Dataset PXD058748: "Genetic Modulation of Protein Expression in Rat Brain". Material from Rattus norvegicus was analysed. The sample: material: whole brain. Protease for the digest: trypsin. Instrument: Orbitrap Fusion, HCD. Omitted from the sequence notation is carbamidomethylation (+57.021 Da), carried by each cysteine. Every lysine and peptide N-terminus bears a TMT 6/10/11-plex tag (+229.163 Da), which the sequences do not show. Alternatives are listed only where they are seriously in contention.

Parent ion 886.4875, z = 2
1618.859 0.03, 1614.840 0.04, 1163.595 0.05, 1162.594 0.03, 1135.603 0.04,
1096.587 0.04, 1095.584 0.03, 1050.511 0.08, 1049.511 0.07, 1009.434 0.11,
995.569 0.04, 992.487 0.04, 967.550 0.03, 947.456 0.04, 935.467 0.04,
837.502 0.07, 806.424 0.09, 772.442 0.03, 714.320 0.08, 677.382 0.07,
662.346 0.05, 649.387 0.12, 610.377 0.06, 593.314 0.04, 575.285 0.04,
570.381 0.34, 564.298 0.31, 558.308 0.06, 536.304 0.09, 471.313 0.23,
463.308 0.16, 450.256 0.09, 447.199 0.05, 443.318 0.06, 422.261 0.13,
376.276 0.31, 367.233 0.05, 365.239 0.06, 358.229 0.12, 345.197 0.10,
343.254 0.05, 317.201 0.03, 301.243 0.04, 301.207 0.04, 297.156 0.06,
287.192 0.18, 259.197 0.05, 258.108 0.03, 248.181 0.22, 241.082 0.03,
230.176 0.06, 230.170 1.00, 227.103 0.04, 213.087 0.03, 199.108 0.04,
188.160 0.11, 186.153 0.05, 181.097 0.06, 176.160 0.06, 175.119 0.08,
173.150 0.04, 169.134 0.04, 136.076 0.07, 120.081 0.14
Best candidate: GYNIEEGGLFSK
How sure: near certain
Mods: only the fixed ones; Formula: C75[13C]8H128N16[15N]2O24; Calculated mass: 1770.9558 Da; Matched intensity: 54%; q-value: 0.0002; Measured neutral mass: 1770.960 Da; Stretches of unproven order: none
Ion assignments:
| m/z | ion |
|---|---|
| 120.08 | immonium F |
| 136.08 | immonium Y |
| 230.17 | tag ion |
| 259.20 | a1 |
| 287.19 | b1 |
| 376.28 | y1 |
| 422.26 | a2 |
| 450.26 | b2 |
| 463.31 | y2 |
| 536.30 | a3 |
| 564.30 | b3 |
| 610.38 | y3 |
| 649.39 | a4 |
| 677.38 | b4 |
| 806.42 | b5 |
| 837.50 | y6 |
| 935.47 | b6 |
| 992.49 | b7 |
| 1049.51 | b8 |
| 1050.51 | b8 isotope |
| 1095.58 | y8 |
| 1096.59 | y8 isotope |
| 1162.59 | b9 |
| 1163.60 | b9 isotope |